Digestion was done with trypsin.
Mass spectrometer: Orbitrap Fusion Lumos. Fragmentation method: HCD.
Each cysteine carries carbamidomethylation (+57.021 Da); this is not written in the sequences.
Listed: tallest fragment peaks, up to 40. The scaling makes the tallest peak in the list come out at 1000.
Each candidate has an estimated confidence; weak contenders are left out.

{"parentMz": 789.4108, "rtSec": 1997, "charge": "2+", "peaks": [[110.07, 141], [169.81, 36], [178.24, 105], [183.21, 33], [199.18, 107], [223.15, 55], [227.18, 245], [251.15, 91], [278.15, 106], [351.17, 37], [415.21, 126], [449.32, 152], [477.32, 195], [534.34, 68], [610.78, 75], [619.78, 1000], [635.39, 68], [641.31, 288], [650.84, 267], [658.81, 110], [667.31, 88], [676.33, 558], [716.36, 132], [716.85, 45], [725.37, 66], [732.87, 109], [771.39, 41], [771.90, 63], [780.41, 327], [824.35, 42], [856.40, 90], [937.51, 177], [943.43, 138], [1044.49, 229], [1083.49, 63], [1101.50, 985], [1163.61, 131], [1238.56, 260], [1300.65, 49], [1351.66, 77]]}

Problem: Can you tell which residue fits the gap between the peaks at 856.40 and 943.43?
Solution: The step is 87.03; serine (S) has residue mass 87.03 and matches it.

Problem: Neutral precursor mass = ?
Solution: 1576.807 Da, calculated as (m/z − 1.00728) × 2.

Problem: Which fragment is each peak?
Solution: y2 +MK at 278.15, y3 +H at 415.21, y5 +PE at 641.31, y7 +SQ at 856.40, y8 +S at 943.43, y9 +T at 1044.49, y10 +G at 1101.50, y11 +H at 1238.56, y11^2 at 619.78, y12 +L at 1351.66, y12^2 at 676.33, y13^2 +I at 732.87, b2 +LI at 227.18, b4 +LH at 477.32, b5 +G at 534.34, b6 +T at 635.39, b9 +SSQ at 937.51, b11 +PE at 1163.61, b12 +H at 1300.65, b12^2 at 650.84, b13^2 +M at 716.36, y10-H2O at 1083.49, y11-H2O^2 at 610.78, y12-H2O^2 at 667.31, a2 at 199.18, a4 at 449.32, p-H2O^2 at 780.41, LH-CO internal at 223.15, LH internal at 251.15, immonium H at 110.07

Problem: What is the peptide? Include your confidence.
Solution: LILHGTSSQPEHMK [very strong, 99%]